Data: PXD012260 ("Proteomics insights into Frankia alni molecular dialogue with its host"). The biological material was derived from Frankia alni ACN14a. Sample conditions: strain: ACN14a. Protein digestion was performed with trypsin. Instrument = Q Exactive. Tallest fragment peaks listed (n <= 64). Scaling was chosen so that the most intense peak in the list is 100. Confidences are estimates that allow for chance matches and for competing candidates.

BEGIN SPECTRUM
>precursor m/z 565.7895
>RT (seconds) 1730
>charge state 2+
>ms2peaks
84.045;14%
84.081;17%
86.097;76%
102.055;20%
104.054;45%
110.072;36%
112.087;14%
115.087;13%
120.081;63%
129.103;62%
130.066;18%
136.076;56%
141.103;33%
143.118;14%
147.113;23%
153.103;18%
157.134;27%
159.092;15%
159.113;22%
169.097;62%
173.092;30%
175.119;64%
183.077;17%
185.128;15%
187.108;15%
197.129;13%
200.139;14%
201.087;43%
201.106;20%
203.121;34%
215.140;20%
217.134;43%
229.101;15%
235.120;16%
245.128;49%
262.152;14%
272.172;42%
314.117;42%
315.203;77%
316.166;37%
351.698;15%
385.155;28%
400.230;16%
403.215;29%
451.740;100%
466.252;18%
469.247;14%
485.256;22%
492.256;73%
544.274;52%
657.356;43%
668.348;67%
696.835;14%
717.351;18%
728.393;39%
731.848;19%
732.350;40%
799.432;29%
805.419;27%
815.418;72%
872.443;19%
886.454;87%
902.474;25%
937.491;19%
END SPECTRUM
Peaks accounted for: y1+ +R at 175.119 | y2+ +P at 272.172 | y4+ +GH at 466.252 | y6+ +TT at 668.348 | y7+ +F at 815.418 | y8+ +A at 886.454 | y9++ +P at 492.256 | b2+ +FP at 245.128 | b3+ +A at 316.166 | a2+ at 217.134 | immonium H at 110.072 | immonium R-NH3 at 112.087 | immonium F at 120.081
Interpretation: FPAFTTGHPR
Certainty: secure
PTMs: none | Formula: C53H75N15O13 | Precursor error: -2.1 ppm | Bond coverage: 7 of 9 | Taxon: Frankia alni | Measured neutral mass: 1129.564 Da
Apparently also in the isolation window: EAMAALGGDPAK (2+), giving y1+ at 147.113 | b2+ at 201.087 | y3+ at 315.203 | y6+ at 544.274 | y7+ at 657.356 | y8+ at 728.393 | y9+ at 799.432